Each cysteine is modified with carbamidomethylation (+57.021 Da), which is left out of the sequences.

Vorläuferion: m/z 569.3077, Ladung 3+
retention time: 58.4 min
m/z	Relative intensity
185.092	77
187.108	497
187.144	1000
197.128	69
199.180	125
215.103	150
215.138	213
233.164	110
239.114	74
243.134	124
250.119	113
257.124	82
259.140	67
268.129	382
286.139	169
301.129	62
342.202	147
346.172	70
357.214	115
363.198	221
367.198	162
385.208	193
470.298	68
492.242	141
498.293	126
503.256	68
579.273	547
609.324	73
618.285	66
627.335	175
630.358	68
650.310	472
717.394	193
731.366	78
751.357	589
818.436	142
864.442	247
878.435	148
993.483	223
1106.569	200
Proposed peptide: LLDVVYNATSNELVR (high, 90%)
Mods: none | Elemental formula: C75H124N20O25 | Calculated mass: 1704.9046 Da | Mass error: -2.0 ppm | Observed mass: 1704.901 Da
Annotated peaks: 199.180: a_2, 342.202: b_3, 630.358: y_5, 717.394: y_6, 731.366: y_13-18^2, 818.436: y_7
Further peaks fit a co-eluting peptide: TIPSTVLEITASESTR, charge 3, m/z 568.97; its peaks: 215.138: b_2, 363.198: y_3, 492.242: y_4, 579.273: y_5, 650.310: y_6, 751.357: y_7, 864.442: y_8, 993.483: y_9, 1106.569: y_10

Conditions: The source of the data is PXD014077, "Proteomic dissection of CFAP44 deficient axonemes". The sample was obtained from Leishmania mexicana MHOM/GT/2001/U1103. The sample: strain: MHOM/GT/2001/U1103 Cas9 T7; material: flagellar skeletons (axonemes) of promastigotes; genotype: parental (Cas9 T7); extract: detergent- and salt-insoluble flagellar skeleton fraction. Cleavage enzyme: trypsin. Peptides were fragmented with HCD and the spectra were recorded on Q Exactive.